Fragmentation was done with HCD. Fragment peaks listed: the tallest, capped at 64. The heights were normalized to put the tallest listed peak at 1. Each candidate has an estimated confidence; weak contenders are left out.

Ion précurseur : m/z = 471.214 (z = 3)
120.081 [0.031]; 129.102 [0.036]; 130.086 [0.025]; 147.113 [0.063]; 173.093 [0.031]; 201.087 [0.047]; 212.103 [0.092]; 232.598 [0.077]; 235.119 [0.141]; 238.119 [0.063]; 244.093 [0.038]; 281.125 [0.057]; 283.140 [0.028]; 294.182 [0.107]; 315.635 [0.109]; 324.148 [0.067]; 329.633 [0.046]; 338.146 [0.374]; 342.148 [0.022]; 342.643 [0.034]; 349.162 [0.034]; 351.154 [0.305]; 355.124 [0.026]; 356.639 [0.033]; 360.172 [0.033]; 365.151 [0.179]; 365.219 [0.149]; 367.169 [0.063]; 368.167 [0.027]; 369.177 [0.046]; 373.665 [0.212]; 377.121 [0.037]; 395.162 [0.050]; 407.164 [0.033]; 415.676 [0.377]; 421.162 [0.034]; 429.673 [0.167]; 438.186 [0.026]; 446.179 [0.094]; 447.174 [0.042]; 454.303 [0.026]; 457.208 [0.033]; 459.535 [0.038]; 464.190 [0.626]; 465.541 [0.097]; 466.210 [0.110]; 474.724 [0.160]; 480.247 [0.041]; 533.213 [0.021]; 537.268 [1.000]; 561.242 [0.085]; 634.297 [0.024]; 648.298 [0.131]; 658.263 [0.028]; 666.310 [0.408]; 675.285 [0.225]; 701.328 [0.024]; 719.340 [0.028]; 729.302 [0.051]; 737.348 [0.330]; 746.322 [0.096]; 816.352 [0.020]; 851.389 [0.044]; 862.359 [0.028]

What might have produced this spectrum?
#1 PHNDPNAQ[Deamidated]GDAFK | 99%

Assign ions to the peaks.
imm(F) (120.081), y1-18 (129.102), y1-17 (130.086), y1 (147.113), int AQ[Deamidated]-28 (173.093), int AQ[Deamidated] (201.087), int PN (212.103), b4^2+ (232.598), b2 (235.119), int GDA (244.093), b5^2+ (281.125), int PNA (283.140), y2 (294.182), b6-17^2+ (329.633), b6^2+ (338.146), b3 (349.162), y7-18^2+ (360.172), b7-17^2+ (365.151), y3 (365.219), y7^2+ (369.177), b7^2+ (373.665), b8-17^2+ (429.673), b8^2+ (438.186), b4-18 (446.179), b4 (464.190), precursor-17^3+ (465.541), y9-17^2+ (466.210), y9^2+ (474.724), y4 (480.247), y5 (537.268), b5 (561.242), y6-18 (648.298), b6-17 (658.263), y6 (666.310), b6 (675.285), y7-18 (719.340), b7-17 (729.302), y7 (737.348), b7 (746.322), y8 (851.389)

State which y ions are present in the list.
y1, y2, y3, y4, y5, y6, y7, y8 and y9.